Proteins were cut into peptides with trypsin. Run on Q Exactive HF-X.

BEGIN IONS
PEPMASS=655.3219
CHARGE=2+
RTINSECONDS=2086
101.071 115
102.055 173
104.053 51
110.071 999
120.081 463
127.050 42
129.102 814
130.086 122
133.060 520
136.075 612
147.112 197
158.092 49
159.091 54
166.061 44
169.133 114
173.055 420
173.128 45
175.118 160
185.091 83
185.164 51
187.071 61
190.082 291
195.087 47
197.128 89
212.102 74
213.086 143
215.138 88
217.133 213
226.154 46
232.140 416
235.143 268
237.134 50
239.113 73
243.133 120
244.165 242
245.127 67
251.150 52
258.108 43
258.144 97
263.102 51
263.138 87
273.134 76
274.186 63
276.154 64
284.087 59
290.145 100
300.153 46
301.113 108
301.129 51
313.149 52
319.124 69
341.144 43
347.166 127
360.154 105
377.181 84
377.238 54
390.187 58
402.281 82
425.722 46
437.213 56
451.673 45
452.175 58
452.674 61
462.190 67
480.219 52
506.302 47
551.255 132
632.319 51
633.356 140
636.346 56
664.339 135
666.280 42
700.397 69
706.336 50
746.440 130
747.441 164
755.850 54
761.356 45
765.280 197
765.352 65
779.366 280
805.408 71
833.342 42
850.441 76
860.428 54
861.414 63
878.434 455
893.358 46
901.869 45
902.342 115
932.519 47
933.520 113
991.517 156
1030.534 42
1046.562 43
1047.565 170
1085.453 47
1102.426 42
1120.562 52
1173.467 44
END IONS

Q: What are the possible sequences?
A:
- LGEHNIDVLEGN (0.99)

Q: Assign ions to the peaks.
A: H immonium at 110.071; y1 at 133.060; b8 at 878.434; y2-NH3 at 173.055; y2 at 190.082; b7 at 779.366; E immonium at 102.055; b9 at 991.517; b6 at 664.339; b5 at 551.255; y3-H2O at 301.113; a8 at 850.441; y3 at 319.124; b8-NH3 at 861.414; b7^2 at 390.187; a6 at 636.346; b4 at 437.213; b8-H2O at 860.428; b10 at 1120.562; int(HNID) at 480.219; b3 at 300.153; b7-H2O at 761.356

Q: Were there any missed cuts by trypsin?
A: Missed cleavages: none.

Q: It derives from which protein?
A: Trypsin (P00761, Sus scrofa), residues 58 to 69.

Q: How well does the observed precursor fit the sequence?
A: The computed m/z is 655.3228; the error is therefore -1.3 ppm.

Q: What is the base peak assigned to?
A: m/z 110.071 represents H immonium, namely the immonium ion of histidine.